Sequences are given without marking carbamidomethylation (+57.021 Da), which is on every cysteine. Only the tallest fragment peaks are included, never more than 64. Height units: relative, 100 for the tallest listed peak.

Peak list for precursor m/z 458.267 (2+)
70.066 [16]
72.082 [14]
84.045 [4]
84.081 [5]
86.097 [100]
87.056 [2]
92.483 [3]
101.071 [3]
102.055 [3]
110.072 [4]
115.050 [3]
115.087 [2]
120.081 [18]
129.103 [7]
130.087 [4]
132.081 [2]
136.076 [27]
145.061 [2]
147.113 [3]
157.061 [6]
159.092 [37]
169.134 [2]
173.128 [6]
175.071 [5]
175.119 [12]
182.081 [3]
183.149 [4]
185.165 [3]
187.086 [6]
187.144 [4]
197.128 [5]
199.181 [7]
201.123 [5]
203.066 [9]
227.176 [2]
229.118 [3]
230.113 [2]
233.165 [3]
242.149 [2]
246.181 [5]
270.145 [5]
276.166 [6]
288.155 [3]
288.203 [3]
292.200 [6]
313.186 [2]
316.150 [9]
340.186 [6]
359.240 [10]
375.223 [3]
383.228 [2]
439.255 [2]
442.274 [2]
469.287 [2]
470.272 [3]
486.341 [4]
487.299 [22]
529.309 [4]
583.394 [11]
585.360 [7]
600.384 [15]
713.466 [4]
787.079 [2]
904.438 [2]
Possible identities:
#1 SDLLQAIR - 99%
Mods: none | Explained intensity: 42% | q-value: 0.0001 | Stretches of unproven order: S1-D2
Assignments:
84.045	imm Q-17
86.097	imm L/I
101.071	imm Q
175.071	a2
175.119	y1
203.066	b2
288.155	a3
288.203	y2
313.186	internal LQA
316.150	b3
359.240	y3
469.287	y4-18
470.272	y4-17
487.299	y4
600.384	y5
713.466	y6

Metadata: The sample under study is from Dicentrarchus labrax. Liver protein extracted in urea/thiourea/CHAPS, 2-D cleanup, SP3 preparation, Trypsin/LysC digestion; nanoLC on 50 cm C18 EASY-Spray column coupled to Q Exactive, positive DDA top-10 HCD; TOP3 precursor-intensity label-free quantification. Conditions of this sample: material: liver; time: 85 days of feeding. Proteolytic enzyme: trypsin. Spectra were acquired on Q Exactive.